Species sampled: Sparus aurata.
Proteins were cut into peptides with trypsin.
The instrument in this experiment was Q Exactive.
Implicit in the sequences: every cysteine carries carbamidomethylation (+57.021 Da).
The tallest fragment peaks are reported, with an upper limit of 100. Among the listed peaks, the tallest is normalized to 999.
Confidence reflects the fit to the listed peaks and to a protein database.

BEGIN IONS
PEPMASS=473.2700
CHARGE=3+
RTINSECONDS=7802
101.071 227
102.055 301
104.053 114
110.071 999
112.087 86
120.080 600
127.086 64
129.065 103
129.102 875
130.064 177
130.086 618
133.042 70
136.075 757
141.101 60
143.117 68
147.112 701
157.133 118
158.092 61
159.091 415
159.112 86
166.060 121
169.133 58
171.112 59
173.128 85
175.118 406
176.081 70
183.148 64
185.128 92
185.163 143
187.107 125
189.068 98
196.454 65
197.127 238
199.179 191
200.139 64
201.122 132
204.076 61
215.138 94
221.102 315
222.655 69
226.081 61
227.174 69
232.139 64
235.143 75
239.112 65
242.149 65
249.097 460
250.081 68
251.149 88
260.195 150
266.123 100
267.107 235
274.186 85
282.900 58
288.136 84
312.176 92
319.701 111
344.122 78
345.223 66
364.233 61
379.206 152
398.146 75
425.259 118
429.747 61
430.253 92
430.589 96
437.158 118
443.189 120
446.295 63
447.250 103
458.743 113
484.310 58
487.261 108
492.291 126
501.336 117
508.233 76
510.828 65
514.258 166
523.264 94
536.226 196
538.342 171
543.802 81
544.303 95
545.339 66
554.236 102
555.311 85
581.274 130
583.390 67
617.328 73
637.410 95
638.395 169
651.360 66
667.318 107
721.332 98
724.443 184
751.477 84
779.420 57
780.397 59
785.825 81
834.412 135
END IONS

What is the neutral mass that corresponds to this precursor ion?
1416.788 Da, i.e. (m/z − 1.00728) × 3.

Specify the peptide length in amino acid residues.
Peptide length = 12 residues.

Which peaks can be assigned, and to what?
* 147.112 = y1
* 260.195 = y2
* 501.336 = y4
* 638.395 = y5
* 319.701 = y5++
* 751.477 = y6
* 510.828 = y9++
* 430.253 = y11+++
* 267.107 = b2
* 398.146 = b3
* 554.236 = b5
* 667.318 = b6
* 780.397 = b7
* 523.264 = b9++
* 129.102 = y1-H2O
* 130.086 = y1-NH3
* 484.310 = y4-NH3
* 249.097 = b2-H2O
* 437.158 = b4-H2O
* 536.226 = b5-H2O
* 514.258 = b9-H2O++
* 102.055 = a1
* 239.112 = a2
* 288.136 = int MGV
* 364.233 = int LLH
* 379.206 = int LHQ
* 492.291 = int LLHQ
* 101.071 = imm Q
* 104.053 = imm M
* 110.071 = imm H
* 430.589 = y11+++ isotope

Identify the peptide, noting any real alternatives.
EHMGVLLHQLIK, high, 99%